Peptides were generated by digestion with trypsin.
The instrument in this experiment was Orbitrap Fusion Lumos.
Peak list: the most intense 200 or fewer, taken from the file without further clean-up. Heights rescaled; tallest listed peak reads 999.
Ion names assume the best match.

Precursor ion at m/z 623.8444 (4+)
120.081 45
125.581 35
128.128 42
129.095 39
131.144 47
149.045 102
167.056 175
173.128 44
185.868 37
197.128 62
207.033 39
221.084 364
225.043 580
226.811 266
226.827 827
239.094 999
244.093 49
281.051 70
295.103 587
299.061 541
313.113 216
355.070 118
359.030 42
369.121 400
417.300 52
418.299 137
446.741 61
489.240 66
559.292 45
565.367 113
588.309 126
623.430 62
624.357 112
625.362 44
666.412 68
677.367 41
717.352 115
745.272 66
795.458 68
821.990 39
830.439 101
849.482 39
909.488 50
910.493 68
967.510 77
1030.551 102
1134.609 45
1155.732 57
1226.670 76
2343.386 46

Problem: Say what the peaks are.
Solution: 489.240 y4; 588.309 y5 +V; 717.352 y6 +E; 830.439 y7 +I; 1030.551 y9 +TV; 1226.670 y11 +PV; 418.299 b1 +[+304.2071]-I; 565.367 b2 +F; 666.412 b3 +T; 795.458 b4 +E; 910.493 b5 +D; 967.510 b6 +G; 120.081 imm. F; 128.128 reporter ion; 131.144 reporter ion

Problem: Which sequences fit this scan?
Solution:
#1 [+304.2071]-IFTEDGVSIPVTVIEVEANR (prob. 99%)

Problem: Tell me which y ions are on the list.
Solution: y4, y5, y6, y7, y9 and y11.

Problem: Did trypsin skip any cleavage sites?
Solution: Count: 0.

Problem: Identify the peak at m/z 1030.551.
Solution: The ion at m/z 1030.551 is y9, corresponding to the last 9 residues (TVIEVEANR), charge 1+.

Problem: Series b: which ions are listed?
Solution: b1, b2, b3, b4, b5 and b6.